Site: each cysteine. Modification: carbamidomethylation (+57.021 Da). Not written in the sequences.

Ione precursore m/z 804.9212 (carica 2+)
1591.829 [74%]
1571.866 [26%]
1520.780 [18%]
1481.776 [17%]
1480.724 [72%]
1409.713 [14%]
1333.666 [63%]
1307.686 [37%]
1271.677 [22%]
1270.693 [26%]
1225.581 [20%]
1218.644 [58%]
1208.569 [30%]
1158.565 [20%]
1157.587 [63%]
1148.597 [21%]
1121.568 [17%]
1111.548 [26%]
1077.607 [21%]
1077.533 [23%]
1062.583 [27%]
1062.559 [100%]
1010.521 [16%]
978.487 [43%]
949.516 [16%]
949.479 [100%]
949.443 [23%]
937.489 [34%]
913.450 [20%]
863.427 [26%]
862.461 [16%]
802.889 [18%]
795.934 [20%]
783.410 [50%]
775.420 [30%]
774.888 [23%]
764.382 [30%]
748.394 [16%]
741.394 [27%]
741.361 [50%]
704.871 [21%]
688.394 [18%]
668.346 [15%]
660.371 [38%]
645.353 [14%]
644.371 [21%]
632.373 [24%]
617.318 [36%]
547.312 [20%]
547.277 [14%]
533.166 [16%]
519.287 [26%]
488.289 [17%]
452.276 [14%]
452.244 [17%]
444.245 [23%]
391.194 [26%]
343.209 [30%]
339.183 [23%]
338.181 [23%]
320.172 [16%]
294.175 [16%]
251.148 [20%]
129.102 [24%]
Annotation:
mz,ion
343.209,y3
644.371,y6
775.420,y7
862.461,y8
949.479,y9
1062.559,y10
1218.644,y12
1333.666,y13
1480.724,y14
391.194,b3
547.277,b5
660.371,b6
519.287,a5
632.373,a6
795.934,prec-H2O 2+
Call: KFDGVISSMTVTPAR
Confidence: secure, 99%
Modifications: none
Elemental formula: C70H117N19O22S
Theoretical neutral mass: 1607.8341 Da
Bonds covered: 9 of 14

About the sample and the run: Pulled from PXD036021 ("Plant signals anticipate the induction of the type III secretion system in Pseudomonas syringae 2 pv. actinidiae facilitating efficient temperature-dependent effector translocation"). Species of origin: Pseudomonas syringae. Sample conditions: material: culture supernatant (secretome); medium: hrp-inducing minimal medium (HIM). The sample was digested using trypsin. Spectra from TripleTOF 5600.